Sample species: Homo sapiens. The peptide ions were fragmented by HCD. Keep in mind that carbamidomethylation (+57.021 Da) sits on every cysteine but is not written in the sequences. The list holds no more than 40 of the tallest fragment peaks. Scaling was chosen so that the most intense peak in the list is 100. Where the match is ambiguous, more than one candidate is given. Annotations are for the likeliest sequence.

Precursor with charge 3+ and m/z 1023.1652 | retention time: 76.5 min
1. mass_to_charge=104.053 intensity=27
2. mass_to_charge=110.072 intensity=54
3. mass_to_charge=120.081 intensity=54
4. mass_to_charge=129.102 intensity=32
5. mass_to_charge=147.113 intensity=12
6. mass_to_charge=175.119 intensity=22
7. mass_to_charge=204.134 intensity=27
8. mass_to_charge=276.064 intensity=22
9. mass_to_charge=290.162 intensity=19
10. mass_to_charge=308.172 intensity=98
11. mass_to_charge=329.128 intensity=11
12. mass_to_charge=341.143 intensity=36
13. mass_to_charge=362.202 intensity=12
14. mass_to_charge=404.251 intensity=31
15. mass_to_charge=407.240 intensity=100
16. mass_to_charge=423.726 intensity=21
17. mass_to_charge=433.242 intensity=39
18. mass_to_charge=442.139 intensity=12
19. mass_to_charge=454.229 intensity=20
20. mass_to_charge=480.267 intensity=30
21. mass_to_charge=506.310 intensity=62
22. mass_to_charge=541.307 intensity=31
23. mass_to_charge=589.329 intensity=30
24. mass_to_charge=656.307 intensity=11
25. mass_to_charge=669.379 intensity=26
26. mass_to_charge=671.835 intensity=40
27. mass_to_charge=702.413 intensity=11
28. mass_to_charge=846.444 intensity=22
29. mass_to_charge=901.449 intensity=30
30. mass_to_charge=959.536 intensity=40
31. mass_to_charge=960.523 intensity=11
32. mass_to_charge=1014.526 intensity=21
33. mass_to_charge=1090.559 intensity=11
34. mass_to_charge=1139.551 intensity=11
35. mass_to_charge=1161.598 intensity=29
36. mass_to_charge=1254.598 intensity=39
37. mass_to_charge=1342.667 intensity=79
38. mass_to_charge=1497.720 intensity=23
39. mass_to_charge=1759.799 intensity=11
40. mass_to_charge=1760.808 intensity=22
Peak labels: 104.053 imm M, 110.072 imm H, 120.081 imm F, 129.102 y1-H2O, 147.113 y1, 204.134 y2, 290.162 b3-H2O, 308.172 b3, 329.128 int(PCA), 341.143 int(PDQ), 404.251 y4, 407.240 b4, 423.726 b8++, 454.229 int(PDQL), 480.267 b9++, 506.310 b5, 541.307 y5, 656.307 int(PDQLMA), 671.835 y12++, 846.444 b8, 901.449 y8, 959.536 b9, 1014.526 y9, 1090.559 b10, 1161.598 b11, 1342.667 y12, 1759.799 y17, 1760.808 y17 13C
Peptide call: AVHVVPDQLMAFGGSSEPCALCSLHSIGK (prob. 0.99)
Modified residues: only the fixed ones; Molecular formula: C132H211N37O41S3; Precursor mass error: +0.4 ppm; Matched intensity: 79%; Bond coverage: 15 of 28; Protein match: Macrophage migration inhibitory factor (MIF, P14174); Residues the ladder does not order: A1-H3, P6-Q8, G13-E17, P18-A20, C22-L24, S26-I27